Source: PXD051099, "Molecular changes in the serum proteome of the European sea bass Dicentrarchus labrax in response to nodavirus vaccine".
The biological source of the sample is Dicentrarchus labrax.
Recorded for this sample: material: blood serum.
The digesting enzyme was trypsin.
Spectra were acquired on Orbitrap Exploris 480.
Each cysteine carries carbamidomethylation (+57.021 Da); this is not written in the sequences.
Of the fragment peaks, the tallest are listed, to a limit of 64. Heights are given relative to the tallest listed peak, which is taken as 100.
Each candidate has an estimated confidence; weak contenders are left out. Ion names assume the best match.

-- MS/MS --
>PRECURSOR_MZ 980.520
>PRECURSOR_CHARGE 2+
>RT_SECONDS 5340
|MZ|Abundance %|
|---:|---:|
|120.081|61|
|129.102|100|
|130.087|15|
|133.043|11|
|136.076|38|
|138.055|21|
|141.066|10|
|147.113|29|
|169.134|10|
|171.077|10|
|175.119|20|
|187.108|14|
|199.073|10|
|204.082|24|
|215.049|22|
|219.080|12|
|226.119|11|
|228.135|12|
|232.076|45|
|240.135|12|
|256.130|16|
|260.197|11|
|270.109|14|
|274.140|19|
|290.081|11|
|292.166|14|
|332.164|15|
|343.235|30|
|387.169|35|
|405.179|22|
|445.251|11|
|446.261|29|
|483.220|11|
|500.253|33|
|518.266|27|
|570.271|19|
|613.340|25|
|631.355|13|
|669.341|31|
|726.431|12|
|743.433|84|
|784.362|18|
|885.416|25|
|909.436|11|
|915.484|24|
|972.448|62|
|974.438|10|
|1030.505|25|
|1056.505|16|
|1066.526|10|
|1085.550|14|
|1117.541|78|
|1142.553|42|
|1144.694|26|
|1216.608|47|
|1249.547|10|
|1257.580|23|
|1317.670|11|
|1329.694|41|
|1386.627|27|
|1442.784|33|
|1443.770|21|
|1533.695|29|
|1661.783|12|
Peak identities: y1 (147.113), y2 (260.197), y4 (446.261), y7 (743.433), y9 (915.484), y10 (1030.505), y11 (1117.541), y12 (1216.608), y13 (1329.694), y14 (1442.784), b2 (187.108), b3 (274.140), b4 (405.179), b5 (518.266), b6 (631.355), y1-H2O (129.102), y1-NH3 (130.087), b3-H2O (256.130), b4-H2O (387.169), b5-H2O (500.253), b6-H2O (613.340), b7-H2O (726.431), internal GDP (270.109), internal SMI (332.164), internal SMII (445.251)
Proposed sequence: SVSMIILVSDGDPTVGEIK
Posterior probability: 0.99
Competing matches: -
Chemical formula: C85H146N20O30S | Cleavages seen: 13 of 18 | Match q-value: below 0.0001 | Precursor neutral mass: 1959.025 Da | Residues whose order the peaks leave open: S1-V2, G11-D12, P13-V15, G16-E17